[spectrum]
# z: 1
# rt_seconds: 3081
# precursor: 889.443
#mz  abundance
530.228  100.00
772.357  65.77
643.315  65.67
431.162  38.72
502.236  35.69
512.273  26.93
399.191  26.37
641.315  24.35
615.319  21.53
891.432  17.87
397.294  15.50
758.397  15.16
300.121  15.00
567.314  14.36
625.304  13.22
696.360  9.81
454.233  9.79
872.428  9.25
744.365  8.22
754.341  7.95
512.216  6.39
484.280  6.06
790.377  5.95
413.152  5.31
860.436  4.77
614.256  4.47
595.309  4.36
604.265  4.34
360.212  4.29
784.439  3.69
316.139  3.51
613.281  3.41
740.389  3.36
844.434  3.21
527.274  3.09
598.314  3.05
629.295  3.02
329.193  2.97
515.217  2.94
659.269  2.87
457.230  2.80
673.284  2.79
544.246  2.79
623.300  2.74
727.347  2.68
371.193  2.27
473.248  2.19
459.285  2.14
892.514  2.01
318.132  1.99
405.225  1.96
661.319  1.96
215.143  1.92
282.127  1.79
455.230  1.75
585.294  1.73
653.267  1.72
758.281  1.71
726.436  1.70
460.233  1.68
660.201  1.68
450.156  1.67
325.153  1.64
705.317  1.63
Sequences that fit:
#1 MPSDVLEV - 0.99
Formula: C38H64N8O14S | Calculated monoisotopic mass: 888.4263 Da | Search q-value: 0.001 | From protein: Eukaryotic initiation factor 4A-I (EIF4A1, P60842) | Organism: Homo sapiens | Order taken from the database: P2-S3
Peaks accounted for: {"y3": 360.212, "y4": 459.285, "y7": 758.397, "b3": 316.139, "b4": 431.162, "b5": 530.228, "b6": 643.315, "b7": 772.357, "y7-H2O": 740.389, "b4-H2O": 413.152, "b5-H2O": 512.216, "b6-H2O": 625.304, "b7-H2O": 754.341, "a5": 502.236, "a6": 615.319, "a7": 744.365, "prec-NH3": 872.428, "int PSD": 300.121, "int PSDV": 399.191, "int DVLE": 457.230, "int PSDVL": 512.273, "int PSDVLE": 641.315}

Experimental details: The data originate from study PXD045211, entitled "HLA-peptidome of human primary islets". The analysed material came from Homo sapiens. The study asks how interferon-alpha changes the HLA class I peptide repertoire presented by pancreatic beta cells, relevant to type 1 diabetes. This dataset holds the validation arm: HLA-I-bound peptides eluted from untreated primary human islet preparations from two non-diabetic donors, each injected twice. There was no protease digestion in this experiment. Measured on timsTOF SCP.